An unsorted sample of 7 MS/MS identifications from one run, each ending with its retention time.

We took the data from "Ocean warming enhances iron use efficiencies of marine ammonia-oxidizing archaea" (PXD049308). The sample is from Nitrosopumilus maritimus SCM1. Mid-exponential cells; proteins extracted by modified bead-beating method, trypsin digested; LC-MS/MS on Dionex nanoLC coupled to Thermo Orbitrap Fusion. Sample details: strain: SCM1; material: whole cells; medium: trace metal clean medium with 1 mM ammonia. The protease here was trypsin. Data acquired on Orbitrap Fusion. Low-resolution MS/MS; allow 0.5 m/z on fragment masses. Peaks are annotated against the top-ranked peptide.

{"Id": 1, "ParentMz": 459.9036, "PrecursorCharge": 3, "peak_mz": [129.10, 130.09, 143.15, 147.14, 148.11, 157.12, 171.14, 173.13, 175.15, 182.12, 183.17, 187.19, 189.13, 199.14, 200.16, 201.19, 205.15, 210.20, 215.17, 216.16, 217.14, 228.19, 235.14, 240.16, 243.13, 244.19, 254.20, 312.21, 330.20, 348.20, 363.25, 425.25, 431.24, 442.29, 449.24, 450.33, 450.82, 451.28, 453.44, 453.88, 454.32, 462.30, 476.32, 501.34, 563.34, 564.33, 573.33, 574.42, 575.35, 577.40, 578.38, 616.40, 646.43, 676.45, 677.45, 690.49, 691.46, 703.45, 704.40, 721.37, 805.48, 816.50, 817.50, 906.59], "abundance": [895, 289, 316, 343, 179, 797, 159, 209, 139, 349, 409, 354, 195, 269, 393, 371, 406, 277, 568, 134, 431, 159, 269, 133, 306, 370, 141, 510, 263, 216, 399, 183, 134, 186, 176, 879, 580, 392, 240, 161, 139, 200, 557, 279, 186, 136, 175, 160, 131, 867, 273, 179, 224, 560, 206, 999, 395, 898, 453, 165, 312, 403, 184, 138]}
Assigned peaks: 147.14 = y1 | 244.19 = y2 | 501.34 = y4 | 616.40 = y5 | 703.45 = y6 | 816.50 = y7 | 573.33 = y10^2+ | 348.20 = b3 | 449.24 = b4 | 129.10 = y1-H2O | 330.20 = b3-H2O | 431.24 = b4-H2O | 205.15 = a2 | 704.40 = y6 iso1 | 817.50 = y7 iso1
Top candidate: TMDTLISDEKPK [firm, 99%]
RT: 15.1 min

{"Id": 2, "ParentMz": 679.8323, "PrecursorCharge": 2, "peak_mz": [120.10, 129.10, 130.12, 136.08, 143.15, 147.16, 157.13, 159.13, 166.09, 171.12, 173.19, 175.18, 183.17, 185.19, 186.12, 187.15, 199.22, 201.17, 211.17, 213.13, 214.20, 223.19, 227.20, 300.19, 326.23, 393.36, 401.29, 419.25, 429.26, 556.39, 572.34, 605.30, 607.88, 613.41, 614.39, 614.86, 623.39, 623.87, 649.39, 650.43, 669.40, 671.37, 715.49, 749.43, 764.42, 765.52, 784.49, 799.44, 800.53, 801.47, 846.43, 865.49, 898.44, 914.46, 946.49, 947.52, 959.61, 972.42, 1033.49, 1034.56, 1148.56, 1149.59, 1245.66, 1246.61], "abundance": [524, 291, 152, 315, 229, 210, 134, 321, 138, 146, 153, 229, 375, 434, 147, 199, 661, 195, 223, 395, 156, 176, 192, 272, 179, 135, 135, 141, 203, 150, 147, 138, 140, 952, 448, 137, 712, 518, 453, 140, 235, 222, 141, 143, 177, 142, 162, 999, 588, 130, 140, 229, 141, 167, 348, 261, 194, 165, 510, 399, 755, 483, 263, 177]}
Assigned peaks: 175.18 = y1 | 393.36 = y3 | 556.39 = y4 | 613.41 = y5 | 799.44 = y6 | 946.49 = y7 | 1033.49 = y8 | 1148.56 = y9 | 1245.66 = y10 | 623.39 = y10^2+ | 211.17 = b2 | 326.23 = b3 | 157.13 = y1-H2O | 183.17 = a2 | 120.10 = imm F | 136.08 = imm Y | 159.13 = imm W | 614.39 = y5 iso1 | 800.53 = y6 iso1 | 947.52 = y7 iso1 | 1034.56 = y8 iso1 | 1149.59 = y9 iso1 | 1246.61 = y10 iso1
Top candidate: LPDSFWGYFAR [firm, 99%]
RT: 47.7 min

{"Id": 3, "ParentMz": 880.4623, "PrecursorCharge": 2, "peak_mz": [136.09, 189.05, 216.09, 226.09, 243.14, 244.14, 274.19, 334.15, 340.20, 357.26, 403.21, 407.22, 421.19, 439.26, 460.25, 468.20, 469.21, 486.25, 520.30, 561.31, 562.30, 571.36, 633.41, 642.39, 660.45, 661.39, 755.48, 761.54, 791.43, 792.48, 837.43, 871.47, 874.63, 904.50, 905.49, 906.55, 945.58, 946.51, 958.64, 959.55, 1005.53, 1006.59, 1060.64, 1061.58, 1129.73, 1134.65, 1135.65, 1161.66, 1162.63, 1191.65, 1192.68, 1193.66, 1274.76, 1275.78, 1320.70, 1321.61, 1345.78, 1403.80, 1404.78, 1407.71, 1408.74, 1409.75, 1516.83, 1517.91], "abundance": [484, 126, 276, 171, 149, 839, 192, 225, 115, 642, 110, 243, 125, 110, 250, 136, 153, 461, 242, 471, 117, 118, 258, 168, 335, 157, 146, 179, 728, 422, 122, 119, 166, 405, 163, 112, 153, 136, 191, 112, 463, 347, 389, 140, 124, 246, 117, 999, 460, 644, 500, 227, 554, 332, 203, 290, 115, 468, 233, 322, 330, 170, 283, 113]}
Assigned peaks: 407.22 = y3 | 520.30 = y4 | 633.41 = y5 | 761.54 = y6 | 874.63 = y7 | 945.58 = y8 | 1060.64 = y9 | 1161.66 = y10 | 1274.76 = y11 | 1403.80 = y12 | 1516.83 = y13 | 244.14 = b2 | 357.26 = b3 | 486.25 = b4 | 226.09 = b2-H2O | 340.20 = b3-NH3 | 468.20 = b4-H2O | 469.21 = b4-NH3 | 216.09 = a2 | 571.36 = a5 | 871.47 = precursor-H2O^2+ | 1061.58 = y9 iso1 | 1162.63 = y10 iso1 | 1275.78 = y11 iso1 | 1404.78 = y12 iso1 | 1517.91 = y13 iso1
Top candidate: NELEITDALQLLMEK [firm, 99%]
RT: 56.8 min

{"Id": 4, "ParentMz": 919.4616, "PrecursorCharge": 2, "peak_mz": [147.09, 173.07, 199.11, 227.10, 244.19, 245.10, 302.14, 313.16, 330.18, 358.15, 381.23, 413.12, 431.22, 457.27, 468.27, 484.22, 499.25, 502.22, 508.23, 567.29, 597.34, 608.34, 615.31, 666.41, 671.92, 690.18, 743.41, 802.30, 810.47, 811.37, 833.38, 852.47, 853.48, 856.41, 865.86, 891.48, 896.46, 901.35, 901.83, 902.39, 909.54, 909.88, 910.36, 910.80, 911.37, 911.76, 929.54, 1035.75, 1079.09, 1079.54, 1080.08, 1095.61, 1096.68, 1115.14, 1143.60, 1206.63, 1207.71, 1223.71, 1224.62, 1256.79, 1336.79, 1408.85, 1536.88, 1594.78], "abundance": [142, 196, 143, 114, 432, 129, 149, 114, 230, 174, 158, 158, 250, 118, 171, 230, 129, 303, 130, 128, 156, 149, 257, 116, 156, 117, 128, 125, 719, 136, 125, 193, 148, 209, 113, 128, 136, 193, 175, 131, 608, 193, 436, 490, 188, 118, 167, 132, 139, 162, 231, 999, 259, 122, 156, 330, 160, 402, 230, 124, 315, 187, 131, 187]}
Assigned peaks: 147.09 = y1 | 244.19 = y2 | 381.23 = y3 | 608.34 = y5 | 810.47 = y7 | 909.54 = y8 | 1095.61 = y9 | 1223.71 = y10 | 1336.79 = y11 | 1536.88 = y13 | 833.38 = y14^2+ | 173.07 = b2 | 302.14 = b3 | 431.22 = b4 | 502.22 = b5 | 615.31 = b6 | 743.41 = b7 | 929.54 = b8 | 1594.78 = b14 | 227.10 = y2-NH3 | 891.48 = y8-H2O | 1206.63 = y10-NH3 | 413.12 = b4-H2O | 484.22 = b5-H2O | 597.34 = b6-H2O | 910.80 = precursor-H2O^2+ | 811.37 = y7 iso1 | 1096.68 = y9 iso1 | 1207.71 = y10-NH3 iso1 | 1224.62 = y10 iso1
Top candidate: TAEEALQWVSDNLHPK [firm, 99%]
RT: 40.1 min

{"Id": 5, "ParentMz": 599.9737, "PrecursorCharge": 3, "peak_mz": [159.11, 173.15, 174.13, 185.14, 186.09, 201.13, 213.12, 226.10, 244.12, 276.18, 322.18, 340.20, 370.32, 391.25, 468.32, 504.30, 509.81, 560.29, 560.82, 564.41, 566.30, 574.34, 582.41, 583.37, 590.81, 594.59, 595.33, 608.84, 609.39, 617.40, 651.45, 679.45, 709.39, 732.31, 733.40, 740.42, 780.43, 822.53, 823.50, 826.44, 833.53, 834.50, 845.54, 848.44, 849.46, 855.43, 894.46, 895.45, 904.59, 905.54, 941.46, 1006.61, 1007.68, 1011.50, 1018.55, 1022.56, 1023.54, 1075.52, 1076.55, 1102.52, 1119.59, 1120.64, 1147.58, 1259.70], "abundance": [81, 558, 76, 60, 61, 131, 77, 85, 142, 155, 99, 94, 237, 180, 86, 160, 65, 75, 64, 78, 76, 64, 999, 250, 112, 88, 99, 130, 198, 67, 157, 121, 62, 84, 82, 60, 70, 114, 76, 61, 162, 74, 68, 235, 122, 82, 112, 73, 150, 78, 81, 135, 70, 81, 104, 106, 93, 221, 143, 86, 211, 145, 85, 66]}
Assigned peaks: 276.18 = y2 | 391.25 = y3 | 504.30 = y4 | 651.45 = y5 | 780.43 = y6 | 894.46 = y7 | 1022.56 = y9 | 1119.59 = y10 | 560.29 = y10^2+ | 608.84 = y11^2+ | 370.32 = b4 | 582.41 = b6 | 679.45 = b7 | 340.20 = b7^2+ | 833.53 = b9 | 904.59 = b10 | 1018.55 = b11 | 509.81 = b11^2+ | 1147.58 = b12 | 574.34 = b12^2+ | 564.41 = b6-H2O | 583.37 = b6 iso1 | 834.50 = b9 iso1 | 895.45 = y7 iso1 | 905.54 = b10 iso1 | 1120.64 = y10 iso1
Top candidate: KGLAPDPPGANEFIDKE [firm, 99%]
RT: 22.8 min

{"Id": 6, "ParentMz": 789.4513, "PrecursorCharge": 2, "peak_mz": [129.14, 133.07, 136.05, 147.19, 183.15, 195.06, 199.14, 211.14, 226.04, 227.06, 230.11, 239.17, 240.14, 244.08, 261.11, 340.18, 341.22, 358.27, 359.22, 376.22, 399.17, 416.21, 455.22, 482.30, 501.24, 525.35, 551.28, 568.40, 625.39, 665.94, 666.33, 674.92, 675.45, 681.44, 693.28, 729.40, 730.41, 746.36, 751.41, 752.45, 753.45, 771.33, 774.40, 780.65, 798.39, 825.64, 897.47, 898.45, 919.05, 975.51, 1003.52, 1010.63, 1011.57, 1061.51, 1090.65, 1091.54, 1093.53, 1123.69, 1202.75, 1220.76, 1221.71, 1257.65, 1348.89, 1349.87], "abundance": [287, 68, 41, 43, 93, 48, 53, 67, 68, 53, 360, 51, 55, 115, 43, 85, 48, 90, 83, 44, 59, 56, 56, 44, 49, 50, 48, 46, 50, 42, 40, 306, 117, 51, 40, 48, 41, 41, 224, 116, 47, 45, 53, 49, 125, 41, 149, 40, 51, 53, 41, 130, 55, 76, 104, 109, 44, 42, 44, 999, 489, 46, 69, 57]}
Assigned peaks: 147.19 = y1 | 482.30 = y4 | 798.39 = y8 | 897.47 = y9 | 1010.63 = y10 | 1123.69 = y11 | 1220.76 = y12 | 1348.89 = y13 | 674.92 = y13^2+ | 230.11 = b2 | 358.27 = b3 | 455.22 = b4 | 568.40 = b5 | 681.44 = b6 | 129.14 = y1-H2O | 1202.75 = y12-H2O | 340.18 = b3-H2O | 551.28 = b5-NH3 | 898.45 = y9 iso1 | 1011.57 = y10 iso1 | 1221.71 = y12 iso1 | 1349.87 = y13 iso1
Top candidate: TQKPIIVSTGASTFK [firm, 99%]
RT: 16.7 min

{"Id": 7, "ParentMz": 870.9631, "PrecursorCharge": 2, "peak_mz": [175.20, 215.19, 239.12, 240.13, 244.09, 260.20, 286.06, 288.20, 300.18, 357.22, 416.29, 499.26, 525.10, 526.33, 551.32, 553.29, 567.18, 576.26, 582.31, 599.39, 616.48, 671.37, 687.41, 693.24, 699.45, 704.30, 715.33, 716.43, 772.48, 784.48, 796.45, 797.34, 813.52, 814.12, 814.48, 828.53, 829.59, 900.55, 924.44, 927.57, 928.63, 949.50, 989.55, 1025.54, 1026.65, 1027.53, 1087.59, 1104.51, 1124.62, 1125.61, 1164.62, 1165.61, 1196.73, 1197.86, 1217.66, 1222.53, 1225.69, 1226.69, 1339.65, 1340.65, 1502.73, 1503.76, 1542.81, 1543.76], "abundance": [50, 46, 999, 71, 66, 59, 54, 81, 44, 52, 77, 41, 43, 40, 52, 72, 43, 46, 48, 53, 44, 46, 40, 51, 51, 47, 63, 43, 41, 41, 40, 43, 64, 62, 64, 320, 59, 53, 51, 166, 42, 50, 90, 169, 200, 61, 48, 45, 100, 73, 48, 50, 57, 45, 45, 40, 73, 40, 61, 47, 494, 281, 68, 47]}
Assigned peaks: 260.20 = y2 | 616.48 = y5 | 828.53 = y7 | 927.57 = y8 | 1026.65 = y9 | 1196.73 = y11 | 813.52 = y15^2+ | 244.09 = b2 | 416.29 = b4 | 715.33 = b7 | 796.45 = b8-H2O | 797.34 = b8-NH3 | 687.41 = a7 | 829.59 = y7 iso1 | 928.63 = y8 iso1 | 1027.53 = y9 iso1 | 1197.86 = y11 iso1
Top candidate: DQGDEGLVVPDRVTIK [firm, 99%]
RT: 24.0 min